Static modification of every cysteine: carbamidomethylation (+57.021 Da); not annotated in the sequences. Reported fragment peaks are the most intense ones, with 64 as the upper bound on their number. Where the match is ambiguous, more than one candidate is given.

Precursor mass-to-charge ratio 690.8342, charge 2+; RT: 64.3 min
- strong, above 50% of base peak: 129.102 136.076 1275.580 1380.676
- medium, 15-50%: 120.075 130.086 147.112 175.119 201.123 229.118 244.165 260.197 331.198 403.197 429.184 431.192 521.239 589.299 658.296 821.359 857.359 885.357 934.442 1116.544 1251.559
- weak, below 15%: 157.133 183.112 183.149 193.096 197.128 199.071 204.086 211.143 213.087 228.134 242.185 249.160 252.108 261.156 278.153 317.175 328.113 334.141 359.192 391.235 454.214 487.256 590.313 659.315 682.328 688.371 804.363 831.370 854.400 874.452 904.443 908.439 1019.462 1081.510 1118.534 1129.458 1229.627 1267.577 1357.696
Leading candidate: LN(+0.98)AFLYHNEMK (prob. 99%)
Formula: C63H93N15O18S; Calculated monoisotopic mass: 1379.6544 Da; Precursor error: -0.4 ppm; Order taken from the database: N8-E9
Annotated peaks: y1 = 147.112; y2 = 278.153; y4 = 521.239; y5 = 658.296; y6 = 821.359; y7 = 934.442; y8 = 1081.510; y10 = 1267.577; b2 = 229.118; y1-H2O = 129.102; y1-NH3 = 130.086; a2 = 201.123; int(N(+0.98)AF) = 334.141; imm Y = 136.076

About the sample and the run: Experimental condition: organism: Cuerna striata; material: spermatostyles (pooled from several males); extract: SDS-PAGE gel slice, in-gel tryptic digest; fraction: gel slice 3. Digestion was done with trypsin. The instrument used was Orbitrap Fusion Lumos.